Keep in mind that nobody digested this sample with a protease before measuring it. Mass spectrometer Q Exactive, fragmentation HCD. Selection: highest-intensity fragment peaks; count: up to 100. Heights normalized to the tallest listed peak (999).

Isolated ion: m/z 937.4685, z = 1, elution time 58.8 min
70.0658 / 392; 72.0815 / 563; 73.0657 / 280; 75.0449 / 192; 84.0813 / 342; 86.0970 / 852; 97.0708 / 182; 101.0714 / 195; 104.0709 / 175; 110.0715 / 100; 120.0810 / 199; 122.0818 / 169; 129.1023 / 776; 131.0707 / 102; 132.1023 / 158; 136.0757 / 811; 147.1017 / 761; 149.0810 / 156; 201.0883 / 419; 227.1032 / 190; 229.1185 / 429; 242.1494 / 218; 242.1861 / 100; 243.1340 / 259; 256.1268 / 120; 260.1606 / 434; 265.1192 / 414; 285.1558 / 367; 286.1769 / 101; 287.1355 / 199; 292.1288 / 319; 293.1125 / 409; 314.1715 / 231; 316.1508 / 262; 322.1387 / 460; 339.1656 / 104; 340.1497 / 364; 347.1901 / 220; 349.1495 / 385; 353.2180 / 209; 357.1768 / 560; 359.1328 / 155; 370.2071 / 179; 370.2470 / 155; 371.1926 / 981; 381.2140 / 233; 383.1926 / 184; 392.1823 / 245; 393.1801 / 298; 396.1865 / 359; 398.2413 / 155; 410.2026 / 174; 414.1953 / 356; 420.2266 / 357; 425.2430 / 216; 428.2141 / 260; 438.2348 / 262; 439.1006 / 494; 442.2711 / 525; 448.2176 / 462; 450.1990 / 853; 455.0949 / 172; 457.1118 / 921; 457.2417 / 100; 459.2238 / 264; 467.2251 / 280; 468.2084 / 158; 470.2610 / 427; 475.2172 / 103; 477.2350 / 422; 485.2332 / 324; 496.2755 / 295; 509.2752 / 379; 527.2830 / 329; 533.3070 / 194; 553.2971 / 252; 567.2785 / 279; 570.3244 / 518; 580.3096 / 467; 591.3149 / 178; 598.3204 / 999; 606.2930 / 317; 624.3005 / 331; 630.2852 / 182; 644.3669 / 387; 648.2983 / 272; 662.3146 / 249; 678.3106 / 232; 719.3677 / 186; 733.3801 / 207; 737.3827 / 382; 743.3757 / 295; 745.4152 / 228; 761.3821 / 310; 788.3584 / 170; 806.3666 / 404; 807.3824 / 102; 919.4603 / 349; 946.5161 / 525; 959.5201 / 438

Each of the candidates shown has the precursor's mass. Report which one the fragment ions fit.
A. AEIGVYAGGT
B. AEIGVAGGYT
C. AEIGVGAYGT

Answer C: AEIGVGAYGT.

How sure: 90%
Peaks accounted for: 72.0815 immonium V, 86.0970 immonium L/I, 136.0757 immonium Y, 201.0883 b2, 285.1558 internal GVGA, 286.1769 a3, 292.1288 internal GAY, 314.1715 b3, 322.1387 y3-H2O, 340.1497 y3, 349.1495 internal GAYG, 371.1926 b4, 393.1801 y4-H2O, 450.1990 y5-H2O, 468.2084 y5, 470.2610 b5, 509.2752 b6-H2O, 527.2830 b6, 567.2785 y6, 570.3244 a7, 580.3096 b7-H2O, 598.3204 b7, 606.2930 y7-H2O, 624.3005 y7, 719.3677 y8-H2O, 737.3827 y8, 743.3757 b8-H2O, 761.3821 b8, 919.4603 precursor-H2O